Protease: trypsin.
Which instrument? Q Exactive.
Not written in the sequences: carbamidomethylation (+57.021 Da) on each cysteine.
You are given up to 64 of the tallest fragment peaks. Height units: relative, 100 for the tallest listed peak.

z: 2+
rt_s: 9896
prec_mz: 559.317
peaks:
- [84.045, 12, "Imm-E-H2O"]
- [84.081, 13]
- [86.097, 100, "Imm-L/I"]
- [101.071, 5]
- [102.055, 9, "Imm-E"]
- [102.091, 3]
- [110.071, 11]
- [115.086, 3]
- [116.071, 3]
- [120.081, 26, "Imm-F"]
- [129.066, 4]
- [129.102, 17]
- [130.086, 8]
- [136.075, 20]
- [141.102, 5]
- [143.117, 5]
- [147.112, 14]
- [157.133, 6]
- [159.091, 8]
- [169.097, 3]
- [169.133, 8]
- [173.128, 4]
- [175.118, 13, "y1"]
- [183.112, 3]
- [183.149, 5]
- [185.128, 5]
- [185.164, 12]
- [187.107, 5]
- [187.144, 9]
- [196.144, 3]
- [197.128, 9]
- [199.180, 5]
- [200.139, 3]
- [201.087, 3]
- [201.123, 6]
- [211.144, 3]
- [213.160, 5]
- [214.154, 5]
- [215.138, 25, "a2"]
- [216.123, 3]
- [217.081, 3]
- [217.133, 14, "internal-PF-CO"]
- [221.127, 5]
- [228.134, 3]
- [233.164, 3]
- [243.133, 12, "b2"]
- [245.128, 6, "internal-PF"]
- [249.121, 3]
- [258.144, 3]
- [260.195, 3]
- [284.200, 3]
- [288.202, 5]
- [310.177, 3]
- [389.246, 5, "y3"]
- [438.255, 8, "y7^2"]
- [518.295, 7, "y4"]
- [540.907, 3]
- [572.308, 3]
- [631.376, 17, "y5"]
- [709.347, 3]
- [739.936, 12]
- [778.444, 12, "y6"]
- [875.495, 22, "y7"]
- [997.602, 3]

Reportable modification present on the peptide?
No reportable modification.

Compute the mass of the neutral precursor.
That works out to 1116.619 Da: (m/z − 1.00728) × 2.

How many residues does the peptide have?
Residue count: 9.

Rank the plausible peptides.
LEPFLELTR
Match confidence: 0.99